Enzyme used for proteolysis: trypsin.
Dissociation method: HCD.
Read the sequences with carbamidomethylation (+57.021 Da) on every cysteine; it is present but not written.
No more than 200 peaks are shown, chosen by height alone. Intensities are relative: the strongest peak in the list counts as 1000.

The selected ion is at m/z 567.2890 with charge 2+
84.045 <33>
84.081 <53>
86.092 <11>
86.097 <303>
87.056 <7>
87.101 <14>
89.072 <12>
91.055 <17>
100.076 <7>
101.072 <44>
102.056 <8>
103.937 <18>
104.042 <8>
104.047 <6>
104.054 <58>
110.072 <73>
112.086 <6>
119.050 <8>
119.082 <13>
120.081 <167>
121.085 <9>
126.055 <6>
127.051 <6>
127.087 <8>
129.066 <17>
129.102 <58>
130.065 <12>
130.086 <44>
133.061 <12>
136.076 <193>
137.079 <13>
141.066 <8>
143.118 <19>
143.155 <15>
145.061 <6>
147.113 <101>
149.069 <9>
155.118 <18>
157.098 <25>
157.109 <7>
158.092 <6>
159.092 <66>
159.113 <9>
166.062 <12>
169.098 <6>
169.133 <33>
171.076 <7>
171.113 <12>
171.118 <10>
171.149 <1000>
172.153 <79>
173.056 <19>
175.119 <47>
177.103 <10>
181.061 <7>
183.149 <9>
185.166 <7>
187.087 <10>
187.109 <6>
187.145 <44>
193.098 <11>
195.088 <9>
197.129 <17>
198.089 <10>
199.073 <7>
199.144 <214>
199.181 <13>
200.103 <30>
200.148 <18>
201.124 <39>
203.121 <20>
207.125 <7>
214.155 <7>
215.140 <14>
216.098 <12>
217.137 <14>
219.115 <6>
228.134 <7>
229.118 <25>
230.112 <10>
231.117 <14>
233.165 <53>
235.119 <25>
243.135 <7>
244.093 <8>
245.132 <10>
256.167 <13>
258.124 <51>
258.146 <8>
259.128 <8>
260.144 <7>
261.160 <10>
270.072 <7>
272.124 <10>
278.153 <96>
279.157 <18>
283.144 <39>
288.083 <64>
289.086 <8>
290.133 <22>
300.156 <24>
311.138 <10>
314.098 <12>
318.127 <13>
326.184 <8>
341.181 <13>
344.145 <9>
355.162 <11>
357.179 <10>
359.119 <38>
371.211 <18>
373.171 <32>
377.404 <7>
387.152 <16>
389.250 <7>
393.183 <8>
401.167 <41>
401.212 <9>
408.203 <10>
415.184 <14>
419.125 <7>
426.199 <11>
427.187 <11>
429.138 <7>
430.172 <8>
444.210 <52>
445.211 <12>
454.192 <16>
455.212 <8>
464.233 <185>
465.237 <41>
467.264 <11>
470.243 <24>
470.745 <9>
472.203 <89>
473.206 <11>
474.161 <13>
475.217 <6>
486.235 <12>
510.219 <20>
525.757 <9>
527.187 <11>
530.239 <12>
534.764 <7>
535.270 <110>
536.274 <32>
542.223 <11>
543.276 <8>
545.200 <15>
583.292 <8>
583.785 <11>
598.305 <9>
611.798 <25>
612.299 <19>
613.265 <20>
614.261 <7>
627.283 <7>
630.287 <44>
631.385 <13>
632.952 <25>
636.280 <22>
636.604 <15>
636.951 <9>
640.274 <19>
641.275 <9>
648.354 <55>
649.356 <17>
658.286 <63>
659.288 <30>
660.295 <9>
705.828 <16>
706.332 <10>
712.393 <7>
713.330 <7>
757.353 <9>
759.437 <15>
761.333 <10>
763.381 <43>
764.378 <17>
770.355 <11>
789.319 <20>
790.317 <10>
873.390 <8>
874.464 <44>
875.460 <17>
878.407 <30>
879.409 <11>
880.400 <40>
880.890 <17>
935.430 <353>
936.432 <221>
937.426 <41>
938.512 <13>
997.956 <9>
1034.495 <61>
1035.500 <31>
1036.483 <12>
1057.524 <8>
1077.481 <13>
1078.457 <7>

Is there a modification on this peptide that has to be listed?
Nope.

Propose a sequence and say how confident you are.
{"VVGDDIAWMK": "confident, 99%"}

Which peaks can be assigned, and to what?
y1: 147.113
y2: 278.153
y3: 464.233
y4: 535.270
y5: 648.354
y6: 763.381
y7: 878.407
y8: 935.430
y9: 1034.495
b2: 199.144
b3: 256.167
y1-H2O: 129.102
y1-NH3: 130.086
y2-H2O: 260.144
a2: 171.149
internal GD-CO: 145.061
internal VG: 157.098
internal GD: 173.056
internal DI-CO: 201.124
internal DI: 229.118
internal AW: 258.124
internal VGD: 272.124
internal GDD: 288.083
internal WM-CO: 290.133
internal DIA: 300.156
internal WM: 318.127
internal DDI: 344.145
internal IAW: 371.211
internal VGDD: 387.152
internal GDDI: 401.167
internal DDIA: 415.184
internal DIAW: 486.235
Imm-K-NH3: 84.081
Imm-L/I: 86.097
Imm-M: 104.054
Imm-W: 159.092
Imm-L/I 13C: 87.101
a2 13C: 172.153
b2 13C: 200.148
internal AW 13C: 259.128
y2 13C: 279.157
internal GDD 13C: 289.086
y3 13C: 465.237
y4 13C: 536.274
y5 13C: 649.356
y6 13C: 764.378
y7 13C: 879.409
y8 13C: 936.432
y9 13C: 1035.500

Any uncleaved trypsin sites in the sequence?
Zero missed sites.

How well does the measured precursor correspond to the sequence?
+4.2 ppm, based on a calculated m/z of 567.2866.